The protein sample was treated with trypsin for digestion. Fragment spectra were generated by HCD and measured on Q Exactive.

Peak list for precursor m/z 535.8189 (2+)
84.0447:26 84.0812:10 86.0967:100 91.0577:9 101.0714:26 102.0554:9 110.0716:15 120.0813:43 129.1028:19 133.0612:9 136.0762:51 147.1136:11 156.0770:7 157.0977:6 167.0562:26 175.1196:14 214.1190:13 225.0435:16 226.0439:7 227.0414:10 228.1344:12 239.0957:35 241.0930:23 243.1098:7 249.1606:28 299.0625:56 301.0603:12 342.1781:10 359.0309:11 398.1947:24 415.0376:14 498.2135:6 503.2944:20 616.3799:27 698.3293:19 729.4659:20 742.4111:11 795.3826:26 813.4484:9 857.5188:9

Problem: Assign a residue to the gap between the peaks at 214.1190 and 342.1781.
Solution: The separation is 128.0591, consistent with glutamine (Q) at residue mass 128.0586.

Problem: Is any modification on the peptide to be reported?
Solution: Modifications to report: none.

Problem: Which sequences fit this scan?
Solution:
1. VNQLLTNLR 99%

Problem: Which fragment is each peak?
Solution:
  84.0447 Q-NH3 immonium
  86.0967 L/I immonium
  101.0714 Q immonium
  175.1196 y1
  214.1190 b2
  342.1781 b3
  503.2944 y4
  616.3799 y5
  729.4659 y6
  857.5188 y7

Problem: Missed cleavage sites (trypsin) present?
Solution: No site was missed.

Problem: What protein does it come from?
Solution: Filamentous hemagglutinin, intein-containing, putative (PSPTO_3229, Q880E1, Pseudomonas syringae), residues 806 to 814.

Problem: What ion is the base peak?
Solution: m/z 86.0967 is L/I immonium: the immonium ion of leucine or isoleucine.